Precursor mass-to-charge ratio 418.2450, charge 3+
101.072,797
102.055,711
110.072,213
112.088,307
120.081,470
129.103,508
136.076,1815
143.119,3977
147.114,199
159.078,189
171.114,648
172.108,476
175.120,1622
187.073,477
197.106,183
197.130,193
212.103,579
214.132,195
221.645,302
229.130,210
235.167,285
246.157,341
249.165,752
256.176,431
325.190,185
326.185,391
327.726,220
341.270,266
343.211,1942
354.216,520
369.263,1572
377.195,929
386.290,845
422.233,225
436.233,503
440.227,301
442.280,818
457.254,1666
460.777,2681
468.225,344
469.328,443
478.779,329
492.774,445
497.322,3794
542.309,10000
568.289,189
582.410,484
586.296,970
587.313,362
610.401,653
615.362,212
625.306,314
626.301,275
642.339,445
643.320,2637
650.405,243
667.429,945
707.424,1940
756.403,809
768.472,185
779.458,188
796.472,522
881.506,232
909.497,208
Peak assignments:
175.120  y1
246.157  y2
343.211  y3
172.108  y3^2
457.254  y4
229.130  y4^2
586.296  y5
643.320  y6
756.403  y7
256.176  b2
369.263  b3
497.322  b4
249.165  b4^2
610.401  b5
667.429  b6
796.472  b7
326.185  y3-17
440.227  y4-17
568.289  y5-18
625.306  y6-18
650.405  b6-17
341.270  a3
469.328  a4
582.410  a5
768.472  a7
101.072  imm(Q)
102.055  imm(E)
112.088  imm(R-17)
Best match: RVIQLGENPAR 0.99
PTMs: none; Elemental formula: C53H93N19O16; Backbone bonds with an ion: 9 of 10; Species: Acididesulfobacillus acetoxydans; Precursor neutral mass: 1251.713 Da; Residues the ladder does not order: R1-V2

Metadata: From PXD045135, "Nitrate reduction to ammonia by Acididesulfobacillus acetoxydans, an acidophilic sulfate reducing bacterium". In terms of species, the sample is from Acididesulfobacillus acetoxydans. Sample conditions: strain: DSM 29876; material: cells; medium: anoxic basal medium with glycerol and yeast extract; time: mid-exponential phase; treatment: sulfate as electron acceptor (20 mM sulfate). Digested with trypsin. Note that the data were acquired on Orbitrap Exploris 480 with HCD fragmentation.